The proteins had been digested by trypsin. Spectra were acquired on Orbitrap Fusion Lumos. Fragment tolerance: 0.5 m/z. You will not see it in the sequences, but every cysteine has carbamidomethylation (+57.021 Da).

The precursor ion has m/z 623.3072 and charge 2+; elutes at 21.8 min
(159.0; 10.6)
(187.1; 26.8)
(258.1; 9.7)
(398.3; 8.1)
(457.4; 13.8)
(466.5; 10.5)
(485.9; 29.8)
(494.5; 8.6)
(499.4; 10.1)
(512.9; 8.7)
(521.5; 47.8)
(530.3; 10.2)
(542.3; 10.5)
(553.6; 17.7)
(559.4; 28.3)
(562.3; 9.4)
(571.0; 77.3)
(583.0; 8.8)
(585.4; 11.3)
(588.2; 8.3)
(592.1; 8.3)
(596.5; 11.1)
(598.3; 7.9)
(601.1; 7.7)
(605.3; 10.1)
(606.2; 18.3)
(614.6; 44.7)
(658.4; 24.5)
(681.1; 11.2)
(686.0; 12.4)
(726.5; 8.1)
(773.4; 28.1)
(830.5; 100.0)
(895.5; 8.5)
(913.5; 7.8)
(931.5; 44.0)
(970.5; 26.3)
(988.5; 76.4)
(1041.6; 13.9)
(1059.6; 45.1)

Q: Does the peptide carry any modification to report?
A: None to report.

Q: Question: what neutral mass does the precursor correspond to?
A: 1244.600 Da = 2 × (m/z − 1.00728).

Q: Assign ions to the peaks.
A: 159.0 is a2, 187.1 is b2, 258.1 is b3, 398.3 is b5-H2O, 457.4 is y9-H2O^2+, 466.5 is y9^2+, 485.9 is y10-H2O^2+, 521.5 is y11-H2O^2+, 530.3 is y11^2+, 542.3 is y5-NH3, 559.4 is y5, 588.2 is b7, 614.6 is prec-H2O^2+, 658.4 is y6, 773.4 is y7, 830.5 is y8, 913.5 is y9-H2O, 931.5 is y9, 970.5 is y10-H2O, 988.5 is y10, 1041.6 is y11-H2O, 1059.6 is y11

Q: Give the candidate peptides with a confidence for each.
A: GEAGTGDVNQAVK
Conf.: secure, 99%

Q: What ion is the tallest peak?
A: m/z 830.5, ion y8, the last 8 residues (GDVNQAVK), charge 1+.

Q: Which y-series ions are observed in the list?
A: y5, y6, y7, y8, y9, y10 and y11.

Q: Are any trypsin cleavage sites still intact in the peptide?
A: Missed cleavages: none.